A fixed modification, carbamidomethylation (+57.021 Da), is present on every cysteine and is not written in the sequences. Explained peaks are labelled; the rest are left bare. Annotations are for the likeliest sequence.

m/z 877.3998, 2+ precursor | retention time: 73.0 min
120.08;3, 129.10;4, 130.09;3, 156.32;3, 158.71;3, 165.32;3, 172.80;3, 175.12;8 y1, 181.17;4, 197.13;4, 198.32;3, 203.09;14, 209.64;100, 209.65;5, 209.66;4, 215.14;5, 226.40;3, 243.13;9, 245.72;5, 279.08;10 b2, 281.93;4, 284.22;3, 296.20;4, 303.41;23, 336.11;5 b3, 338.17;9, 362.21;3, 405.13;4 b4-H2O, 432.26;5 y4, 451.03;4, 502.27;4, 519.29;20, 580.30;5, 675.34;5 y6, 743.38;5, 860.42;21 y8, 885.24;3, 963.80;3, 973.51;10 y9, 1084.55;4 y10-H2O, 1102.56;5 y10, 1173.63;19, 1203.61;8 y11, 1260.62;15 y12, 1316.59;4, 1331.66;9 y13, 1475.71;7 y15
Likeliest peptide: MM[+15.9949]GSAGTEIGQNEGSLR (confidence 0.55) / M[+15.9949]MGSAGTEIGQNEGSLR (confidence 0.40)
Protein match: SAM50-like protein CG7639 (CG7639, Q9V784)
Position in protein: 106-122
Taxon: Drosophila melanogaster
Neutral mass: 1752.785 Da

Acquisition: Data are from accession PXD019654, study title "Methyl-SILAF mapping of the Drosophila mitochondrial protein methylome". Organism: Drosophila melanogaster. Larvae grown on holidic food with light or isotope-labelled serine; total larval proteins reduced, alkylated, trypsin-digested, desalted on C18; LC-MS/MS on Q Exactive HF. For digestion, trypsin was used. Fragmentation = HCD.